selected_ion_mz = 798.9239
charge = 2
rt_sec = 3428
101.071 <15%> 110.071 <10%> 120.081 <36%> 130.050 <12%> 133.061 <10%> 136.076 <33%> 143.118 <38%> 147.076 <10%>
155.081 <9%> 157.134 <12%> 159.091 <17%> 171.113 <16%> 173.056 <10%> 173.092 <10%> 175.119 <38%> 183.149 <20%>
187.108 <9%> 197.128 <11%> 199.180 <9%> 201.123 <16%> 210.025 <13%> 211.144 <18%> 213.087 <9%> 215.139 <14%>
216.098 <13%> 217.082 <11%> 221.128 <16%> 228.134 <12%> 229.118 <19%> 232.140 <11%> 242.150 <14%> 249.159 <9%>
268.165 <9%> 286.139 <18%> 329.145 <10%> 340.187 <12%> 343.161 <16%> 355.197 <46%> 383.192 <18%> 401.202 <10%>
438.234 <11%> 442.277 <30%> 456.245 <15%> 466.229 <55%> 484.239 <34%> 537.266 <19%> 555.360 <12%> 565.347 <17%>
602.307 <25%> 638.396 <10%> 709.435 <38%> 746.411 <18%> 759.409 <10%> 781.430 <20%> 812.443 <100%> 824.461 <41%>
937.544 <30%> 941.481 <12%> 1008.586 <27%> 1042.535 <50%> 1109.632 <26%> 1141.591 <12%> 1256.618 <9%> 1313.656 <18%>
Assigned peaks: a2 at 143.118, b2 at 171.113, y1 at 175.119, int(GIG) at 228.134, int(PVA) at 268.165, int(IGD) at 286.139, int(EPL) at 340.187, int(GIGD) at 343.161, b5-H2O at 438.234, b5 at 456.245, y5 at 602.307, y7 at 812.443, y8 at 941.481, y9 at 1042.535, y10 at 1141.591, y11 at 1256.618, y12 at 1313.656
Likeliest peptide: LGIGDVTEPLPVAC(cam)R, probability 99%
Modifications: carbamidomethylation on C14; Theoretical neutral mass: 1595.8341 Da; Mass error: -0.6 ppm; Matched intensity: 32%; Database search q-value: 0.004; Species: Synechococcus elongatus; Neutral mass: 1595.833 Da; Order not shown by the fragments: L1-G2, P9-L10, P11-C14

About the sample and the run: The sample was prepared from Synechococcus elongatus PCC 7942 = FACHB-805. The peptides come from proteins digested with trypsin. The peptides were measured on Q Exactive.